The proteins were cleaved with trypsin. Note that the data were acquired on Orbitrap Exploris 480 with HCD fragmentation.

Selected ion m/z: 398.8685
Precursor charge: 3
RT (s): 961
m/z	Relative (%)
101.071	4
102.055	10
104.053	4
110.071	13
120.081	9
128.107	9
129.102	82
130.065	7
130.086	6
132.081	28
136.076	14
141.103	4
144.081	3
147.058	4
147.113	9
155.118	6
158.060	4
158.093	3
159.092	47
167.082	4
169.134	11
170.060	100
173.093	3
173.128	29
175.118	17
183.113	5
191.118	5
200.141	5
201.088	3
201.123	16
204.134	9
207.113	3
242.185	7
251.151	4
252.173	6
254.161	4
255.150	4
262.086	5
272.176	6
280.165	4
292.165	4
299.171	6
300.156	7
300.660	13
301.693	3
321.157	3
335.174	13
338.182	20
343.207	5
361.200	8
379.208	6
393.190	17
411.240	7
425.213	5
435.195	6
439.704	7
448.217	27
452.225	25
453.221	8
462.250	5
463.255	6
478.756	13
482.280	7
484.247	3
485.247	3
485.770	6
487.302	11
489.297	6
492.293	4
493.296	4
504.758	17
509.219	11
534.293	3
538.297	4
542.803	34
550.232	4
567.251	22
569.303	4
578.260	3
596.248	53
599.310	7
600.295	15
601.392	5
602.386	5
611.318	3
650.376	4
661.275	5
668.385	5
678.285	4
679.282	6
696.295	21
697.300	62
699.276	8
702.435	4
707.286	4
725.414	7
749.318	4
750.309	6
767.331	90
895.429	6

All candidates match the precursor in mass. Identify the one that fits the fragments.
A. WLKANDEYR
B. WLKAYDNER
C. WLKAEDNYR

The answer is C.

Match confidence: 99%
Assignments: 767.331: y6 | 159.092: imm W | 448.217: y7^2 | 452.225: y3 | 567.251: y4 | 696.295: y5 | 338.182: y2 | 504.758: y8^2 | 175.118: y1 | 393.190: precursor-NH3^3 | 136.076: imm Y | 102.055: imm E | 439.704: y7-NH3^2 | 411.240: b3-NH3 | 482.280: b4-NH3 | 435.195: y3-NH3 | 272.176: a2 | 750.309: y6-NH3 | 895.429: y7 | 678.285: y5-H2O | 749.318: y6-H2O | 158.093: y1-NH3 | 321.157: y2-NH3 | 611.318: b5-NH3